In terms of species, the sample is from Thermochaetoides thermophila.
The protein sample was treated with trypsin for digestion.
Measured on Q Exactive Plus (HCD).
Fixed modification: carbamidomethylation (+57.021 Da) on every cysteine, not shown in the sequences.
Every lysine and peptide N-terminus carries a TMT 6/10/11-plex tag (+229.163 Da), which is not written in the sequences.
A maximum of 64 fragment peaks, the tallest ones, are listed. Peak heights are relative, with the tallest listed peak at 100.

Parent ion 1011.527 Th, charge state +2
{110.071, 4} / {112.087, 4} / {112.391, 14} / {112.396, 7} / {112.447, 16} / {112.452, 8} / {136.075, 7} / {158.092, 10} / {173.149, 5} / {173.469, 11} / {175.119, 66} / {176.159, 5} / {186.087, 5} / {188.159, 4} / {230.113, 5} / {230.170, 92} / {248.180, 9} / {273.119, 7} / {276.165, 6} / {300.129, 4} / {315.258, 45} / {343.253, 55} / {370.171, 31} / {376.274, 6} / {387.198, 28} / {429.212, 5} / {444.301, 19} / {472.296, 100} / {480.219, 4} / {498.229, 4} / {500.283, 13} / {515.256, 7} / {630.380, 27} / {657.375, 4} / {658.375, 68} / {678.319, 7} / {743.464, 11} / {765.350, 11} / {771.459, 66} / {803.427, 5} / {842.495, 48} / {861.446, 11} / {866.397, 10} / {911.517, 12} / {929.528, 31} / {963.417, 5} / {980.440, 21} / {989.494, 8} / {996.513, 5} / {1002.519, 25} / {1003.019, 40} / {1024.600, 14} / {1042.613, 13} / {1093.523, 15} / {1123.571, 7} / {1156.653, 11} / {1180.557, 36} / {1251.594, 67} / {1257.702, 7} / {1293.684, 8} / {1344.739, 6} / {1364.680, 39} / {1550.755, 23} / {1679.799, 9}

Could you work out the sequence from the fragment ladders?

Neutral mass 2021.039 Da (precursor m/z 1011.527, 2+).

Starting from water plus a proton (19.018), the y series reads from the C-terminus:
y1 175.119: +156.101 = R
y3 387.198: +212.079 = a gap (could be D + P, in either order)
y4 515.256: +128.058 = Q
y5 678.319: +163.063 = Y
y6 765.350: +87.031 = S
y7 866.397: +101.047 = T
y8 980.440: +114.043 = N
y9 1093.523: +113.083 = L/I
y10 1180.557: +87.034 = S
y11 1251.594: +71.037 = A
y12 1364.680: +113.086 = L/I
y13 1550.755: +186.075 = W
y14 1679.799: +129.044 = E
The whole peptide (MH+) lies 342.25 above the last y ion, matching L/I with the terminal +229.16

Start at 1.007 (a proton) and follow the b series from the N-terminus:
b1 343.253: +342.246 = L/I with the terminal +229.16
b2 472.296: +129.043 = E
b3 658.375: +186.079 = W
b4 771.459: +113.084 = L/I
b5 842.495: +71.036 = A
b6 929.528: +87.033 = S
b7 1042.613: +113.085 = L/I
b8 1156.653: +114.040 = N
b9 1257.702: +101.049 = T
b10 1344.739: +87.037 = S

The steps fix LEWLASLNTSYQ(212.079 Da)R, where a mass stands for residues that they leave open. Any L could be I.

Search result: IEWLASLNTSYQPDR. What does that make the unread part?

PD accounts for the 212.079 gap (calc. 212.080).
Whole peptide: calculated 2021.042 Da, measured 2021.039.

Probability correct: 99%
Fragment ions:
112.087 immonium R-NH3
136.075 immonium Y
158.092 y1-NH3
175.119 y1
230.170 tag ion
273.119 y2-NH3
315.258 a1
343.253 b1
370.171 y3-NH3
387.198 y3
429.212 internal EWL
444.301 a2
472.296 b2
498.229 y4-NH3
515.256 y4
630.380 a3
658.375 b3
678.319 y5
743.464 a4
765.350 y6
771.459 b4
842.495 b5
866.397 y7
911.517 b6-H2O
929.528 b6
963.417 y8-NH3
980.440 y8
1002.519 precursor-H2O++
1003.019 precursor-NH3++
1024.600 b7-H2O
1042.613 b7
1093.523 y9
1156.653 b8
1180.557 y10
1251.594 y11
1257.702 b9
1344.739 b10
1364.680 y12
1550.755 y13
1679.799 y14